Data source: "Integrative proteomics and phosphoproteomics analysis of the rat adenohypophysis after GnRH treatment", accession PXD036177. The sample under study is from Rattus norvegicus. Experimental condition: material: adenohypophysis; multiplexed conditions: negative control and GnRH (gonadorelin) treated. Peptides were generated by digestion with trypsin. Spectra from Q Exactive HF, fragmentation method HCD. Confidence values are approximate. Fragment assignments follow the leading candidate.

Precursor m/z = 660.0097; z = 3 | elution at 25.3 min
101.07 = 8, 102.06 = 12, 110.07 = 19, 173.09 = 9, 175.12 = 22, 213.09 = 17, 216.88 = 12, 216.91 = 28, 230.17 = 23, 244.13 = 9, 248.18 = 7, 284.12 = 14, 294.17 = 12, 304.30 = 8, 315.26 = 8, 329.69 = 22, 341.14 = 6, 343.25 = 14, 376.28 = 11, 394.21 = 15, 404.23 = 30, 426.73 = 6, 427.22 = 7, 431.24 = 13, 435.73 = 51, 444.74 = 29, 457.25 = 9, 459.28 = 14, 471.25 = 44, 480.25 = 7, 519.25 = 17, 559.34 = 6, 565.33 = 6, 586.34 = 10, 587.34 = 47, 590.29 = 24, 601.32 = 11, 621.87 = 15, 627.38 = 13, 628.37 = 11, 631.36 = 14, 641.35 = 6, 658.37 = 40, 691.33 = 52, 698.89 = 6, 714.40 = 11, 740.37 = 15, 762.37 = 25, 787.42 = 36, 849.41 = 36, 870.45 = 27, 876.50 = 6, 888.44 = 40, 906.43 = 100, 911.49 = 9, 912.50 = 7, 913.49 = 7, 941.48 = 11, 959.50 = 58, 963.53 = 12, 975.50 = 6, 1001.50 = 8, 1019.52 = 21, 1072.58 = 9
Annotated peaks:
ion	m/z
imm. Q	101.07
imm. E	102.06
TA internal	173.09
y1	175.12
tag ion	230.17
ATA internal	244.13
y3	404.23
b2	459.28
y4	519.25
a3	559.34
b3	587.34
y5	590.29
b4-17	641.35
b4	658.37
y6	691.33
y7	762.37
b5	787.42
y8	849.41
b6-18	870.45
y9	906.43
b7-18	941.48
b7	959.50
y10-18	1001.50
y10	1019.52
b8	1072.58
Peptide: (+229.16)-TQQAETALGSATADTQR
Chance of being right: 0.99
Other possibilities: none close